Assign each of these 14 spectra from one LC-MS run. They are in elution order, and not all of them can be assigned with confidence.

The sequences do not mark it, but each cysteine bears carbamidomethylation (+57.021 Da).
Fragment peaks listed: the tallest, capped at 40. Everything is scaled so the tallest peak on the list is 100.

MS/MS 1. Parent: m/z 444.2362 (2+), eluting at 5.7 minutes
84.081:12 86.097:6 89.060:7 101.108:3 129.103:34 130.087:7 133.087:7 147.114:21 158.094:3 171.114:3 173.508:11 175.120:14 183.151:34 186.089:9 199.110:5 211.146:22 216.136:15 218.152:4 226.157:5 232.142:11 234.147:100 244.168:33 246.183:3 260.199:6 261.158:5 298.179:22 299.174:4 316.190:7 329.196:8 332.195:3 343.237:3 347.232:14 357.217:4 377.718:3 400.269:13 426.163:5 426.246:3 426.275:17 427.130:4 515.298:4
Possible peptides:
1. DEKDPKR 0.90
Monoisotopic mass: 886.4508 Da | Observed mass: 886.458 Da
What each peak is:
y1	175.12
y3	400.27
y4	515.30
y1-17	158.09
y6-18^2	377.72
immonium K-17	84.08
immonium K	101.11

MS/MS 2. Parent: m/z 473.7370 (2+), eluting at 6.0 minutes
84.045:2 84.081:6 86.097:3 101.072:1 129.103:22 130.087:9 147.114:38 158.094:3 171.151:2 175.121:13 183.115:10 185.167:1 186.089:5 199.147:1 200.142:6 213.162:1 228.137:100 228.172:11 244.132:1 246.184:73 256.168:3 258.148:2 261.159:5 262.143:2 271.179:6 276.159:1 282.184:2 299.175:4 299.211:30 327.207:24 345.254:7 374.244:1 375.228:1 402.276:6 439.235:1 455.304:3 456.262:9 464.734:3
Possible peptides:
1. QSNNQVEK 0.90
Monoisotopic mass: 945.4516 Da | Observed mass: 945.459 Da
What each peak is:
y1	147.11
y2	276.16
y3	375.23
y1-18	129.10
y1-17	130.09
y2-18	258.15
a1	101.07
prec-18^2	464.73
immonium E-18	84.05
immonium K-17	84.08

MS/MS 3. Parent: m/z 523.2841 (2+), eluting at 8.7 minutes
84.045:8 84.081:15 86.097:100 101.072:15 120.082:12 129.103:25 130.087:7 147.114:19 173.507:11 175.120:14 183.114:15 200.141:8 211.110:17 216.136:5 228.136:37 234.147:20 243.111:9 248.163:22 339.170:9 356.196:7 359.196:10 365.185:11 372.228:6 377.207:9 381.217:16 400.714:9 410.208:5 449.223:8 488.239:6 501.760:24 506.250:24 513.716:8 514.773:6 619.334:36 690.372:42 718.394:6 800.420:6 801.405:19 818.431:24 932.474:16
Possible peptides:
1. LNQALEETK 0.99
Monoisotopic mass: 1044.5451 Da | Observed mass: 1044.554 Da
What each peak is:
y1	147.11
y2	248.16
y3	377.21
y4	506.25
y5	619.33
y6	690.37
y7	818.43
y8	932.47
b2	228.14
b3	356.20
y1-18	129.10
y1-17	130.09
y3-18	359.20
y4-18	488.24
y7-18	800.42
y7-17	801.41
y7-18^2	400.71
b2-17	211.11
b3-17	339.17
b4-17	410.21
a2	200.14
prec-17^2	514.77
int. NQ	243.11
immonium E-18	84.05
immonium K-17	84.08
immonium L/I	86.10
immonium Q	101.07

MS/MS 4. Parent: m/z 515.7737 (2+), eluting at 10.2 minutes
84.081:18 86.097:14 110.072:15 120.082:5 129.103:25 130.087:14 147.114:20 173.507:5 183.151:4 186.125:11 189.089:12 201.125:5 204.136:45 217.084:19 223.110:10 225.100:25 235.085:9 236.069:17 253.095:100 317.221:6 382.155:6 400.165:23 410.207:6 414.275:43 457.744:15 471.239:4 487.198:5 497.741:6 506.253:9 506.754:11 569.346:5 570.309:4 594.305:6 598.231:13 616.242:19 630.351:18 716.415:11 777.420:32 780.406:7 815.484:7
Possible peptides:
1. VEEFITHR 0.60
Observed mass: 1029.533 Da
What each peak is:
a2	201.13
immonium L/I	86.10
immonium H	110.07
immonium F	120.08

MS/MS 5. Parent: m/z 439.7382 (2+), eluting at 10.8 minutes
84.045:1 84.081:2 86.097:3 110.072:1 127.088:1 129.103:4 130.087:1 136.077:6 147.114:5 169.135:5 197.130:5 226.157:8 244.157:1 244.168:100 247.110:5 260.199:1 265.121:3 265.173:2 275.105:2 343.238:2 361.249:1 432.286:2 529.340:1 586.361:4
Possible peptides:
1. EYGPATLK 0.99
Monoisotopic mass: 877.4545 Da | Observed mass: 877.462 Da
What each peak is:
y1	147.11
y2	260.20
y3	361.25
y4	432.29
y5	529.34
y5^2	265.17
y6	586.36
y1-18	129.10
y1-17	130.09
y3-18	343.24
b2-18	275.11
a2	265.12
immonium E-18	84.05
immonium K-17	84.08
immonium L/I	86.10
immonium Y	136.08

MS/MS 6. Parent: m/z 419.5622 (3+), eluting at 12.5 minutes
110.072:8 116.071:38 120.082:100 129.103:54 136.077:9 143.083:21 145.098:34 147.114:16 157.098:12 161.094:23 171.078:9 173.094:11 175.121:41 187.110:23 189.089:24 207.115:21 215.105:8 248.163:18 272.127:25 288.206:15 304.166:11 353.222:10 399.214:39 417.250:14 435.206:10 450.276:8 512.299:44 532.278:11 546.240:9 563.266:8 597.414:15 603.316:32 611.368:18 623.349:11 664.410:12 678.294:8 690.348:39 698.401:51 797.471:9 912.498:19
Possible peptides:
1. STGVDVSVISHR 0.99
Monoisotopic mass: 1255.6521 Da | Observed mass: 1255.665 Da
What each peak is:
y1	175.12
y3	399.21
y4	512.30
y5	611.37
y6	698.40
y7	797.47
y8	912.50
b2	189.09
b2-18	171.08
a2	161.09
int. GVD	272.13
immonium H	110.07

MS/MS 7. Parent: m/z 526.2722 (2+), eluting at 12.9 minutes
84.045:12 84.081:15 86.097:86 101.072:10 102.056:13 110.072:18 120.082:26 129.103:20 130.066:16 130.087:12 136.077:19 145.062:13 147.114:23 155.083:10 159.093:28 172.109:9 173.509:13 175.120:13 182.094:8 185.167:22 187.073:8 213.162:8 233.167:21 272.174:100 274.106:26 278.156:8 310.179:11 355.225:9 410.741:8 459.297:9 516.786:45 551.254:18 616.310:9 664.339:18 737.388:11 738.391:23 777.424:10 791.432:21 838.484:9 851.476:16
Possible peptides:
1. AGTAMLAMSAK 0.60
Observed mass: 1050.530 Da
What each peak is:
y1	147.11
b7	616.31
y1-18	129.10
y1-17	130.09
a2	101.07
immonium K-17	84.08
immonium L/I	86.10

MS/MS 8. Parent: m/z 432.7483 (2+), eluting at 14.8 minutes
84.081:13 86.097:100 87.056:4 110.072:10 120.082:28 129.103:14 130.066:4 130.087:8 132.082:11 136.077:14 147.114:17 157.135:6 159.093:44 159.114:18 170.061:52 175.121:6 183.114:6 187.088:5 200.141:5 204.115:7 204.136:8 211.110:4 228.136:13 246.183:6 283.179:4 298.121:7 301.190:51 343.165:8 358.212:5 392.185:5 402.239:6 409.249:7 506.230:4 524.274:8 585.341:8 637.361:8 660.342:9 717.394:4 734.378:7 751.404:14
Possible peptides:
1. IAKEEFK 0.80
Observed mass: 863.482 Da
What each peak is:
y1	147.11
y6	751.40
y1-18	129.10
y1-17	130.09
y6-17	734.38
a2	157.14
immonium K-17	84.08
immonium L/I	86.10
immonium F	120.08

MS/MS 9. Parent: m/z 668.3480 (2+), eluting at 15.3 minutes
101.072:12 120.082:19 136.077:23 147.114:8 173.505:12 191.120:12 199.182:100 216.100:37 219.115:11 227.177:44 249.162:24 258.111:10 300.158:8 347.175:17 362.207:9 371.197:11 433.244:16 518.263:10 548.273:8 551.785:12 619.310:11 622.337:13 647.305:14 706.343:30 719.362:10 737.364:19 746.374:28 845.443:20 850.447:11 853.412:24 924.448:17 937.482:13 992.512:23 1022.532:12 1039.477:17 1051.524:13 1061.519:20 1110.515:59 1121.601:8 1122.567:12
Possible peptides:
1. SQVSAALFYHGR 0.45
2. NTSHQVGLSHQK 0.05
Observed mass: 1334.681 Da
What each peak is under the best match:
b2	216.10
y10-18^2	551.79
immonium Q	101.07
immonium F	120.08
immonium Y	136.08

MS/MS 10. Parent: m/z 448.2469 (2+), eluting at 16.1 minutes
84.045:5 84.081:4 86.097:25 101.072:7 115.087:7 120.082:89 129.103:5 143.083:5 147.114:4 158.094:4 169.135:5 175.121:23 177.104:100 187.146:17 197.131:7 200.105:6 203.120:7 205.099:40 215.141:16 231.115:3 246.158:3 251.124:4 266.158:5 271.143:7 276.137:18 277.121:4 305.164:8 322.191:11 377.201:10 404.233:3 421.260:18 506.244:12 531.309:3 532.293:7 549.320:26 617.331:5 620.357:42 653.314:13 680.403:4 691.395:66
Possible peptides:
1. GFAAQVFR 0.99
Monoisotopic mass: 894.4712 Da | Observed mass: 894.479 Da
What each peak is:
y1	175.12
y2	322.19
y3	421.26
y4	549.32
y5	620.36
y6	691.40
b2	205.10
b3	276.14
y1-17	158.09
y2-17	305.16
y3-17	404.23
y4-18	531.31
y4-17	532.29
a2	177.10
int. AA-28	115.09
int. AA	143.08
int. AQ	200.11
int. AAQ	271.14
immonium Q-17	84.05
immonium Q	101.07
immonium F	120.08

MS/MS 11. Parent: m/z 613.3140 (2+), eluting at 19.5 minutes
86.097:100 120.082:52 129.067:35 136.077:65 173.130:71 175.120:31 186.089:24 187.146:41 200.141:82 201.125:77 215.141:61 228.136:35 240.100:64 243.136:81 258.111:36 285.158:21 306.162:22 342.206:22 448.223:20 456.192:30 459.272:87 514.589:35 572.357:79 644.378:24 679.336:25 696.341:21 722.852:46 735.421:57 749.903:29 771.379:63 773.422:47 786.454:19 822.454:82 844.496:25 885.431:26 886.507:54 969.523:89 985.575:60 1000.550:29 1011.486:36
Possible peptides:
1. ITSEVTFWDK 0.90
Monoisotopic mass: 1224.6027 Da | Observed mass: 1224.613 Da
What each peak is:
y3	448.22
y5	696.34
y8	1011.49
b2	215.14
a2	187.15
immonium L/I	86.10
immonium F	120.08

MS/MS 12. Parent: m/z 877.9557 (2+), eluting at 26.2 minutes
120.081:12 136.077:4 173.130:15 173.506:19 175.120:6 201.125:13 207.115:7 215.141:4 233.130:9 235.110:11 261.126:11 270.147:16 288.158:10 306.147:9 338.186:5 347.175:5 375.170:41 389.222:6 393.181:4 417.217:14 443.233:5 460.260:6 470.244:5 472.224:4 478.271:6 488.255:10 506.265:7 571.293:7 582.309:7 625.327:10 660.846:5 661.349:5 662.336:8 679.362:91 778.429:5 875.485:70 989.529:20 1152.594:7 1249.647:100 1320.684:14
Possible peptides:
1. SLSFAPYNPVPPFYR 0.99
Monoisotopic mass: 1753.8828 Da | Observed mass: 1753.897 Da
What each peak is:
y1	175.12
y2	338.19
y4	582.31
y5	679.36
y6	778.43
y7	875.49
y8	989.53
y9	1152.59
y10	1249.65
y10^2	625.33
y11	1320.68
y11^2	660.85
b2	201.13
b3	288.16
b5	506.27
y5-17	662.34
b3-18	270.15
b4-18	417.22
b5-18	488.26
a2	173.13
a5	478.27
int. SF-28	207.12
int. PY-28	233.13
int. SF	235.11
int. PY	261.13
int. SFA	306.15
int. PYN	375.17
int. PYNP	472.22
int. PYNPV	571.29
immonium F	120.08
immonium Y	136.08
y11^2 isotope	661.35

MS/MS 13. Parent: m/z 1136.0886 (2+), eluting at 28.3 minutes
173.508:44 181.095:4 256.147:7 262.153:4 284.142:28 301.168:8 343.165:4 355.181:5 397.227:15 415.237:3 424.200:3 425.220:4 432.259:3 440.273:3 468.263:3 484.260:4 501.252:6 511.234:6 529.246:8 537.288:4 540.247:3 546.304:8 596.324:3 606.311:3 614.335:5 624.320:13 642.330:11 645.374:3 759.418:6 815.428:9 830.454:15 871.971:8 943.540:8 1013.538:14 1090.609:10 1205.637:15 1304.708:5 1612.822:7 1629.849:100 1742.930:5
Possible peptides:
1. SSAPWLPNNVDFIANVNGISR 0.99
Monoisotopic mass: 2270.1444 Da | Observed mass: 2270.163 Da
What each peak is:
y2	262.15
y4	432.26
y5	546.30
y6	645.37
y7	759.42
y8	830.45
y9	943.54
y10	1090.61
y11	1205.64
y12	1304.71
y15	1629.85
y15^2	815.43
y16	1742.93
y16^2	871.97
y18^2	1013.54
b4	343.17
b5	529.25
b6	642.33
y4-17	415.24
y15-17	1612.82
b5-18	511.23
b6-18	624.32
a5	501.25
a6	614.34
int. PW-28	256.15
int. PW	284.14
int. APW	355.18
int. PWL	397.23
int. PNNV	425.22
int. APWL	468.26
int. PNNVD	540.25

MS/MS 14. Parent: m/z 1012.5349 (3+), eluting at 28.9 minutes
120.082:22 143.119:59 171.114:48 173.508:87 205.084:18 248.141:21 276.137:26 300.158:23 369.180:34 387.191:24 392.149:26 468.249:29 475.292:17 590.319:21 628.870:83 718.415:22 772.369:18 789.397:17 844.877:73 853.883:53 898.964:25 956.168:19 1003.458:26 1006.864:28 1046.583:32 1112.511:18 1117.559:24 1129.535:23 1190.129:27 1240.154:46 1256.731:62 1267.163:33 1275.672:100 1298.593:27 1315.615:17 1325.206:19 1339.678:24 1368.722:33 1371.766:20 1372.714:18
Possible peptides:
1. GLESVATDATHLLNNQDPLNTIKDQLSK 0.90
Monoisotopic mass: 3034.5571 Da | Observed mass: 3034.583 Da
What each peak is:
y4	475.29
y5	590.32
y6	718.42
y9	1046.58
y11	1256.73
y11^2	628.87
y12	1371.77
y22^2	1240.15
y23^2	1275.67
y24^2	1325.21
y25^2	1368.72
b2	171.11
b3	300.16
b4	387.19
y23-17^2	1267.16
b4-18	369.18
b5-18	468.25
a2	143.12
prec-17^3	1006.86

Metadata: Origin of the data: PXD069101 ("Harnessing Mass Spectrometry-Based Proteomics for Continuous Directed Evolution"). Taxonomy: Saccharomyces cerevisiae. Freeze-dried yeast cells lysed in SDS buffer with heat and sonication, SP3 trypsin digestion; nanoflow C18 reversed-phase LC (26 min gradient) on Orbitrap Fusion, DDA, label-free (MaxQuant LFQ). Sample details: method: nano C18 LC, Orbitrap Fusion DDA, label-free. Proteins were cut into peptides with trypsin. MS2 fragmentation method: HCD.